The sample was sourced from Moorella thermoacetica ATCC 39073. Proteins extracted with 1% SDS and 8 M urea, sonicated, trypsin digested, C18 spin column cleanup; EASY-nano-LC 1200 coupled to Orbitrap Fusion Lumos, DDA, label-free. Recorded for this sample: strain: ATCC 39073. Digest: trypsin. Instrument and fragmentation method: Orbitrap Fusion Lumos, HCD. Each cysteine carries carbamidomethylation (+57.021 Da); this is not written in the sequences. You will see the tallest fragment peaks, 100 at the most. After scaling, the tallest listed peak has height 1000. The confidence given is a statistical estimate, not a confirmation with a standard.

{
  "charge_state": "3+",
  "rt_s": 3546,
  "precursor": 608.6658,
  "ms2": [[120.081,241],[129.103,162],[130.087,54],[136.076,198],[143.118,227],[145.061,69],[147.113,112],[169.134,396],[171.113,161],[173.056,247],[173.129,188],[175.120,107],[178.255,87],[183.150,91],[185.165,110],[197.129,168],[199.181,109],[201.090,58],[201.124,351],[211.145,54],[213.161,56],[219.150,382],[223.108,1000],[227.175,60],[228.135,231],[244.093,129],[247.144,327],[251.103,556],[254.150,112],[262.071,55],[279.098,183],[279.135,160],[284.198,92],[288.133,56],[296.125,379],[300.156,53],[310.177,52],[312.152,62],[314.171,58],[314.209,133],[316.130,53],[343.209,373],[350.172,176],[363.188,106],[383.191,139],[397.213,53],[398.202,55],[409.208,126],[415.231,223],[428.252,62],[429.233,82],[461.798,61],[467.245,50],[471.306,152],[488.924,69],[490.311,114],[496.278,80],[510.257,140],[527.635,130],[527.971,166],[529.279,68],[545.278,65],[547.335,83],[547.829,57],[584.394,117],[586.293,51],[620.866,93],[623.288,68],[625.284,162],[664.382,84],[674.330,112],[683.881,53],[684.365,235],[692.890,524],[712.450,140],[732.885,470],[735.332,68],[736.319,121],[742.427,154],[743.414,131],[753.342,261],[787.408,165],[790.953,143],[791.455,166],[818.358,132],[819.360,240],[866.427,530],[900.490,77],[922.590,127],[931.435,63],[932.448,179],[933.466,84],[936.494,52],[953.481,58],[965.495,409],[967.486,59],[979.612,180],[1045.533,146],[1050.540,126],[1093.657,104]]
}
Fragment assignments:
ion	m/z
imm F	120.081
a2	145.061
b2	173.056
y1	175.120
b3	244.093
internal PVG	254.150
y3	343.209
y8^2	461.798
y4	471.306
y9^2	490.311
y15^3	527.635
y15^3 13C	527.971
y10^2	547.335
y5	584.394
y11^2	620.866
y12^2	664.382
y13-H2O^2	683.881
y13^2	692.890
y6	712.450
b15-NH3^2	732.885
y14^2	742.427
y15^2	790.953
y15^2 13C	791.455
y8	922.590
y9	979.612
y10	1093.657
Candidates, best first:
  DGAPVGSFNGPIQLKPAR 99%
Mods: none
Elemental formula: C81H130N24O24
Calculated monoisotopic mass: 1822.9690 Da
Bonds covered: 14 of 17
Observed mass: 1822.976 Da
Order taken from the database: D1-G2, P11-I12, P16-A17
Another precursor seems to contribute: SYVLQDFSEK/2 at m/z 608.30, with y1 147.113, b2 251.103, b3 350.172, y3 363.188, y4 510.257, y5 625.284, y6 753.342, y7 866.427, y8 965.495